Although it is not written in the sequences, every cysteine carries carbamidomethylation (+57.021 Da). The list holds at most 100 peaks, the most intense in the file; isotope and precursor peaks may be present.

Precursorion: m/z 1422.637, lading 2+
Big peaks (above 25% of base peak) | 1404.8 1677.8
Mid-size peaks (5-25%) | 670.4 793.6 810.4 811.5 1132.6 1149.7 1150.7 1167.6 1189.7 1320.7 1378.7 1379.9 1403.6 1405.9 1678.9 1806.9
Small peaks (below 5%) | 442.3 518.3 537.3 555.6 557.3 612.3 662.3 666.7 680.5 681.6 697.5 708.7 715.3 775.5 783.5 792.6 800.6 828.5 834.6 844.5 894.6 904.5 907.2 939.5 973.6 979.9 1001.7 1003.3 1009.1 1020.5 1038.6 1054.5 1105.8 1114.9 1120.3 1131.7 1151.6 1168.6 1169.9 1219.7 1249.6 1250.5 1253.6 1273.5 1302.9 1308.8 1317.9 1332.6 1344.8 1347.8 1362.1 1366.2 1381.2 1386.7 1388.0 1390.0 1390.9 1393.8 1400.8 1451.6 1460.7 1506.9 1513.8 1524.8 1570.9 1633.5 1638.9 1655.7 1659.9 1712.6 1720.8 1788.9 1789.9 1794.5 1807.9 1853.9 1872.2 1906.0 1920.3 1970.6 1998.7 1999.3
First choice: LPTNEDGTPLEPEMMSEEYYAAASAK
Probability: 99%
Also possible: none close
Modified residues: none; Formula: C122H186N28O46S2; Calculated monoisotopic mass: 2843.2517 Da; Bond coverage: 9 of 25; Protein: Eukaryotic initiation factor 4F subunit p150 (TIF4631, P39935); Organism: Saccharomyces cerevisiae; Order not shown by the fragments: L1-D6, G7-T8, P9-L10, P12-E13, S16-E17, E18-Y19, Y20-K26
Fragment ions: 1677.8 (y15); 1806.9 (y16); 1678.9 (y15 isotope); 1167.6 (b11); 1149.7 (b11-H2O); 670.4 (b6); 1189.7 (y11); 810.4 (b8-H2O); 1320.7 (y12); 828.5 (b8); 1451.6 (y13); 1659.9 (y15-H2O); 1393.8 (b13); 973.6 (y9); 1788.9 (y16-H2O); 681.6 (y7); 1807.9 (y16 isotope); 1168.6 (b11 isotope); 1789.9 (y16-H2O isotope)

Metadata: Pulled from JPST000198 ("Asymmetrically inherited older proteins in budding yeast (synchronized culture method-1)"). The specimen is from Saccharomyces cerevisiae. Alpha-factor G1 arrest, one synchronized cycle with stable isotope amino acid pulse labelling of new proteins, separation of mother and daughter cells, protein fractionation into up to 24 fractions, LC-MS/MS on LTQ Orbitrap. Experimental condition: material: mother cells; treatment: alpha-factor synchronization; time: one cell cycle after G1 release; fraction: fraction 1. For digestion, trypsin was used. Note that the instrument was LTQ Orbitrap. Fragment masses are of low resolution, good to about 0.5 m/z.